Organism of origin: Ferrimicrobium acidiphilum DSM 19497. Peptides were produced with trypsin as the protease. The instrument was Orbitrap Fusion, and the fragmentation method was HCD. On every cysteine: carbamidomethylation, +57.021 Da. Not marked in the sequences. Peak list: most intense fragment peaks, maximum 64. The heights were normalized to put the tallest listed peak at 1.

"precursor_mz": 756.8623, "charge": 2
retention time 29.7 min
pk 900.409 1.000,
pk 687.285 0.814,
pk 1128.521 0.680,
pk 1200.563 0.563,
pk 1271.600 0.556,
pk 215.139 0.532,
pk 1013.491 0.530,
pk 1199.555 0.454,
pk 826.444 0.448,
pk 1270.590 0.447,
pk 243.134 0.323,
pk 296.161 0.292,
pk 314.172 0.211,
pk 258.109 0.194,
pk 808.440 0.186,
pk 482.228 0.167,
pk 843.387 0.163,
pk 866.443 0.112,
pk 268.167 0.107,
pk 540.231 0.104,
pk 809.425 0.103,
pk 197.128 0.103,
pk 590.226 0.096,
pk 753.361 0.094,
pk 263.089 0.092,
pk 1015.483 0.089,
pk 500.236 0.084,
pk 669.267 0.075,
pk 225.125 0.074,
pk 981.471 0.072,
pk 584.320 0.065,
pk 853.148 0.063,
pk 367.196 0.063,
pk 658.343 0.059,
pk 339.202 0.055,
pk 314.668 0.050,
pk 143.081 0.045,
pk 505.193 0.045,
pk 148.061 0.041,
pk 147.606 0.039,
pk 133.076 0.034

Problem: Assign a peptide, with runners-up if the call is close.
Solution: ELAADLGRPPTEDE - confident

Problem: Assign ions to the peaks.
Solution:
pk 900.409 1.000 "y8",
pk 687.285 0.814 "y6",
pk 1128.521 0.680 "y10",
pk 1200.563 0.563 "y11 iso1",
pk 1271.600 0.556 "y12 iso1",
pk 215.139 0.532 "a2",
pk 1013.491 0.530 "y9",
pk 1199.555 0.454 "y11",
pk 826.444 0.448 "b8",
pk 1270.590 0.447 "y12",
pk 243.134 0.323 "b2",
pk 296.161 0.292 "b3-18",
pk 314.172 0.211 "b3",
pk 258.109 0.194 "internal AAD",
pk 808.440 0.186 "b8-18",
pk 482.228 0.167 "b5-18",
pk 843.387 0.163 "y7",
pk 866.443 0.112 "unassigned",
pk 268.167 0.107 "unassigned",
pk 540.231 0.104 "internal PPTED",
pk 809.425 0.103 "unassigned",
pk 197.128 0.103 "unassigned",
pk 590.226 0.096 "unassigned",
pk 753.361 0.094 "unassigned",
pk 263.089 0.092 "y2",
pk 1015.483 0.089 "unassigned",
pk 500.236 0.084 "b5",
pk 669.267 0.075 "unassigned",
pk 225.125 0.074 "b2-18",
pk 981.471 0.072 "unassigned",
pk 584.320 0.065 "unassigned",
pk 853.148 0.063 "unassigned",
pk 367.196 0.063 "b4-18",
pk 658.343 0.059 "unassigned",
pk 339.202 0.055 "unassigned",
pk 314.668 0.050 "unassigned",
pk 143.081 0.045 "internal AA",
pk 505.193 0.045 "unassigned",
pk 148.061 0.041 "y1",
pk 147.606 0.039 "unassigned",
pk 133.076 0.034 "unassigned"